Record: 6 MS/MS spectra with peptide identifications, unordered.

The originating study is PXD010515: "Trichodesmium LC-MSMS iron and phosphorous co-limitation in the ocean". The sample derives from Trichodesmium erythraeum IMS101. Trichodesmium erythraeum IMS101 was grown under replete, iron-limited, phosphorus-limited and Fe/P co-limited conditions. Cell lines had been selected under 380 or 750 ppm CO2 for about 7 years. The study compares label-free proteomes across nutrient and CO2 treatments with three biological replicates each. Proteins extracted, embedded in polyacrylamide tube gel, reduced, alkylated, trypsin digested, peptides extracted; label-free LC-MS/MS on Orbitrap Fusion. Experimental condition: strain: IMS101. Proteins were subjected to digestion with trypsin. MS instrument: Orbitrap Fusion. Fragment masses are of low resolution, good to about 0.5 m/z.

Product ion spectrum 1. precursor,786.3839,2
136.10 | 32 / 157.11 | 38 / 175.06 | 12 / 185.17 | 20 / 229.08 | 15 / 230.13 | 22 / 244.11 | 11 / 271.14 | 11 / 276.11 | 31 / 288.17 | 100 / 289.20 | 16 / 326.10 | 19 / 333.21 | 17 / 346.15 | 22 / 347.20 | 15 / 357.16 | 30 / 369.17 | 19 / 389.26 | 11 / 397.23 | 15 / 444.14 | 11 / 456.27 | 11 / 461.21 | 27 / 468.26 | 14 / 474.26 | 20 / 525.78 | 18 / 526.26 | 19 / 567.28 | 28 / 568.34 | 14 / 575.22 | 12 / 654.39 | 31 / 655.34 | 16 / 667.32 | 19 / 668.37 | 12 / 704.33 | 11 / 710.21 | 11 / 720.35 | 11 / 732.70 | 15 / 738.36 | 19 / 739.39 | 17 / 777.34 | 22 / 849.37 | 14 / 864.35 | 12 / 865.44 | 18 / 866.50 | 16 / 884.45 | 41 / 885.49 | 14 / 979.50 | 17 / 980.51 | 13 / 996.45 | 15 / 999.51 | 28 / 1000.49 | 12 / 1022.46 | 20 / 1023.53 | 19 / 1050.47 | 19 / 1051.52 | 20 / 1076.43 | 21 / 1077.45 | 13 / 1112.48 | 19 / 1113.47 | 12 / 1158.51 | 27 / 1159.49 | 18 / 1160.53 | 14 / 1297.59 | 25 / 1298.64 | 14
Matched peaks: 136.10 = Y immonium; 157.11 = a2; 185.17 = b2; 276.11 = y2; 389.26 = y3; 397.23 = b4-17; 667.32 = y5; 720.35 = y6-18; 738.36 = y6; 777.34 = parent-18^2; 849.37 = y7-17; 1050.47 = b9-18; 1051.52 = b9-17; 1158.51 = y9; 1159.49 = y9 iso1
Likeliest peptide: AITQYEQAYDLEK
Confidence in the match: 99%
Mods: none
Elemental formula: C70H106N16O25
Share of listed intensity explained: 25%
Bond coverage: 6 of 12
Species: Trichodesmium erythraeum

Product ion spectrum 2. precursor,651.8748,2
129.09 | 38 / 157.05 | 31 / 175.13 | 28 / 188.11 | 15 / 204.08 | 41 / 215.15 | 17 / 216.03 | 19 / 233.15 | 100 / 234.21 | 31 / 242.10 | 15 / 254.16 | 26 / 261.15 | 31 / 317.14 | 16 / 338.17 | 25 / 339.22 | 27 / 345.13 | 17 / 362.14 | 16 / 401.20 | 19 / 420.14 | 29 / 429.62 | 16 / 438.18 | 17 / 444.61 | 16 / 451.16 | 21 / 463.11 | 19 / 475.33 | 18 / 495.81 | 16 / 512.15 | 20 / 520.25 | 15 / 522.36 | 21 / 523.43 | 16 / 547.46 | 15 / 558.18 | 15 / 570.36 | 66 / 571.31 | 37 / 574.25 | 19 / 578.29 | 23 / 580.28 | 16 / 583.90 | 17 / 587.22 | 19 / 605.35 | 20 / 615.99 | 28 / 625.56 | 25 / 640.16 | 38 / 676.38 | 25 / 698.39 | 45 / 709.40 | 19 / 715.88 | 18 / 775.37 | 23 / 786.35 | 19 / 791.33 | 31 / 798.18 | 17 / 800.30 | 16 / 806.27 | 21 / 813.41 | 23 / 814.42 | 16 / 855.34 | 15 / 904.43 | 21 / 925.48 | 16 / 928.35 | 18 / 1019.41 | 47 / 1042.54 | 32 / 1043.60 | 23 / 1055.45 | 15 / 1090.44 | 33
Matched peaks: 129.09 = y1-18; 204.08 = y2; 233.15 = a2; 261.15 = b2; 317.14 = y3; 362.14 = b3; 570.36 = y6; 578.29 = y11^2; 587.22 = b5-18; 605.35 = b5; 698.39 = y7; 813.41 = y8; 1042.54 = y10; 1043.60 = y10 iso1
Likeliest peptide: FLTQDKPGVIGK
Confidence in the match: 99%
Mods: none
Elemental formula: C60H99N15O17
Share of listed intensity explained: 31%
Bond coverage: 8 of 11
Species: Trichodesmium erythraeum

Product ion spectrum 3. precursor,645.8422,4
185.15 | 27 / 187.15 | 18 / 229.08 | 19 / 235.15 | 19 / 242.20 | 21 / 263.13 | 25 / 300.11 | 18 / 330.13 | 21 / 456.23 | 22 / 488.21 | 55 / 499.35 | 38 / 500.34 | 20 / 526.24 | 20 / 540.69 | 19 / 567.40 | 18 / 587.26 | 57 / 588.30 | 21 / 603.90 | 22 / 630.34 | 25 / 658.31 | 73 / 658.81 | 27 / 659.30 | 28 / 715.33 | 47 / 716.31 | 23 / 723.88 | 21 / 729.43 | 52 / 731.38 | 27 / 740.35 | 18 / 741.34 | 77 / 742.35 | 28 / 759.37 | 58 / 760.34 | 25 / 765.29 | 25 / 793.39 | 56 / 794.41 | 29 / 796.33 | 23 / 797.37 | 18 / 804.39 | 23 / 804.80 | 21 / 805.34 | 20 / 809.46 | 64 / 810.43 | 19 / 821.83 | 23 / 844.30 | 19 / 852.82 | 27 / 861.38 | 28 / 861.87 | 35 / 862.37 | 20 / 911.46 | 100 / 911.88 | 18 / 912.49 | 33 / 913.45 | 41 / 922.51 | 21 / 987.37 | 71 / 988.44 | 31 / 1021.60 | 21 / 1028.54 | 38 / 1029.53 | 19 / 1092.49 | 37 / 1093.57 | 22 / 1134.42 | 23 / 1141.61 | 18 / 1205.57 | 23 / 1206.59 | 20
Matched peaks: 187.15 = b3^2; 488.21 = b4; 499.35 = y4; 587.26 = b5; 588.30 = b5 iso1; 630.34 = a6; 658.31 = b6; 723.88 = y12^2; 741.34 = b7-18; 759.37 = b7; 760.34 = b7 iso1; 793.39 = y6; 794.41 = y6 iso1; 911.46 = y15^2; 987.37 = b9; 988.44 = b9 iso1; 1092.49 = y9; 1093.57 = y9 iso1; 1134.42 = b10; 1205.57 = y10; 1206.59 = y10 iso1
Likeliest peptide: TRDDVATLDFLQIDAIFM(+15.99)PVRK
Confidence in the match: 99%
Mods: oxidation on M18
Elemental formula: C115H186N30O35S
Share of listed intensity explained: 45%
Bond coverage: 11 of 21
Species: Trichodesmium erythraeum

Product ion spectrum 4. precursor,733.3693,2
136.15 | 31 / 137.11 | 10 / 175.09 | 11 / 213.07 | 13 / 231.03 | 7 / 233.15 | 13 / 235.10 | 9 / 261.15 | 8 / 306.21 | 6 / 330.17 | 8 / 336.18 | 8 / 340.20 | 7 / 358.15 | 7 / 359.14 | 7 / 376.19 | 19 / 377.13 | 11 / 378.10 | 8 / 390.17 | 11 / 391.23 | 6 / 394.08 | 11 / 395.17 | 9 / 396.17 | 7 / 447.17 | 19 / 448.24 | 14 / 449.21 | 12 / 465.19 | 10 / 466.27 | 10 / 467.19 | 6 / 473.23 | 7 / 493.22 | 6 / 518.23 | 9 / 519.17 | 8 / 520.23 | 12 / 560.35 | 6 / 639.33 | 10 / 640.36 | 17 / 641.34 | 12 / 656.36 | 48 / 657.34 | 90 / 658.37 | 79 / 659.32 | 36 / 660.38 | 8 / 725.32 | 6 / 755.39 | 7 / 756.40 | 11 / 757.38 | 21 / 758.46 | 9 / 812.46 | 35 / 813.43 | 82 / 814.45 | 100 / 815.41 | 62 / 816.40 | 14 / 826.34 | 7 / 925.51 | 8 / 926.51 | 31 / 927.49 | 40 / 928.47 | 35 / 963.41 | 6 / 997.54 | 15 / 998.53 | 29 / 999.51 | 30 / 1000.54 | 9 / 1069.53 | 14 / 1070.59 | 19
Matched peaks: 136.15 = Y immonium; 233.15 = a2; 261.15 = b2; 330.17 = y3-17; 390.17 = b3; 473.23 = y9-18^2; 560.35 = b10^2; 640.36 = b5; 725.32 = y7; 826.34 = y8; 963.41 = y9
Likeliest peptide: FIELHTGSYAEAK
Confidence in the match: 90%
Mods: none
Elemental formula: C67H100N16O21
Share of listed intensity explained: 10%
Bond coverage: 6 of 12
Species: Trichodesmium erythraeum

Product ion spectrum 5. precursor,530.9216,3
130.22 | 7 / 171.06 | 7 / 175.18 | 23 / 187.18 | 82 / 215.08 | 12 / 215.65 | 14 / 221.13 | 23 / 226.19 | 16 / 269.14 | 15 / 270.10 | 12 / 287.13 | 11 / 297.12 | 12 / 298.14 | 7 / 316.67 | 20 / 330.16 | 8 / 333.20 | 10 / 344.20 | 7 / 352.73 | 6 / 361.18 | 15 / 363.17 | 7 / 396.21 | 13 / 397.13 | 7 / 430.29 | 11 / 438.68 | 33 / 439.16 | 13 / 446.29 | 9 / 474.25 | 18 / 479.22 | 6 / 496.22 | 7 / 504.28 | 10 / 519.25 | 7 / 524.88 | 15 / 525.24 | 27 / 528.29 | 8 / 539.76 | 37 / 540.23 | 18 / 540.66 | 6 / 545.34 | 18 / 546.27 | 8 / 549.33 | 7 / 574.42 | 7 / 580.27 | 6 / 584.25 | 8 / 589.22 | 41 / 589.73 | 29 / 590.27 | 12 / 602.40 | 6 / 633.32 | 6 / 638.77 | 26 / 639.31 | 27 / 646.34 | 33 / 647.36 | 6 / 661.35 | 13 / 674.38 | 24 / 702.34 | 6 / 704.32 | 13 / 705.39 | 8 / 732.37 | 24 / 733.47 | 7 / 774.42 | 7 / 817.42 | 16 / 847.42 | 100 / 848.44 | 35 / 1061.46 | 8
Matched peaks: 175.18 = y1; 215.65 = y3^2; 297.12 = b2-18; 316.67 = y5^2; 396.21 = b3-18; 430.29 = y3; 438.68 = y7^2; 525.24 = parent-18^3; 528.29 = y4-17; 539.76 = y9^2; 545.34 = y4; 546.27 = y4 iso1; 580.27 = y10-18^2; 589.22 = y10^2; 638.77 = y11^2; 1061.46 = y9-17
Likeliest peptide: QWVVSDEDSDVRR
Confidence in the match: 99%
Mods: none
Elemental formula: C66H103N21O25
Share of listed intensity explained: 29%
Bond coverage: 8 of 12
Species: Trichodesmium erythraeum

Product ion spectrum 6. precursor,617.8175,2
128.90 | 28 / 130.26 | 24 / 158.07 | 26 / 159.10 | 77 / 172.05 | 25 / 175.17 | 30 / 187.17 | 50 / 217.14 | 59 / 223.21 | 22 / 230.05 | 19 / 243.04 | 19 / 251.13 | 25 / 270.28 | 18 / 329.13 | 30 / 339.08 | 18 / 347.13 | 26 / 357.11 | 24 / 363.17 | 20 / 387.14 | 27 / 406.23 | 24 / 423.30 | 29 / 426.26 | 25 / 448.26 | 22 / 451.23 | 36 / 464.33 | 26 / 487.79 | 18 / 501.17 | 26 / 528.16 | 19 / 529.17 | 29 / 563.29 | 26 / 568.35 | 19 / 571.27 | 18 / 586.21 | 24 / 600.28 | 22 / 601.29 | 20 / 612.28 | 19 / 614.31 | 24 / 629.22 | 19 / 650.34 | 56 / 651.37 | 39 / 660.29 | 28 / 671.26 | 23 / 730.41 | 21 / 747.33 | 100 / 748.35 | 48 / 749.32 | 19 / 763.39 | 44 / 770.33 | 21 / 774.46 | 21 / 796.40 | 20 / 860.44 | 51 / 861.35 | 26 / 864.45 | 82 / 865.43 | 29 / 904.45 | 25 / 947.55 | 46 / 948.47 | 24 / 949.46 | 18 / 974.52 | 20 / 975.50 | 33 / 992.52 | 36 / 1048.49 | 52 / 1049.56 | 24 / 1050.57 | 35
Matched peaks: 158.07 = y1-17; 159.10 = a2; 175.17 = y1; 187.17 = b2; 270.28 = b3-18 or y2-18; 347.13 = a4; 357.11 = b4-18; 660.29 = y5; 747.33 = y6; 748.35 = y6 iso1; 860.44 = y7; 861.35 = y7 iso1; 947.55 = y8; 948.47 = y8 iso1; 1048.49 = y9; 1049.56 = y9 iso1
Likeliest peptide: SVTSLSEENLR
Confidence in the match: 99%
Mods: none
Elemental formula: C50H87N15O21
Share of listed intensity explained: 33%
Bond coverage: 6 of 10
Species: Trichodesmium erythraeum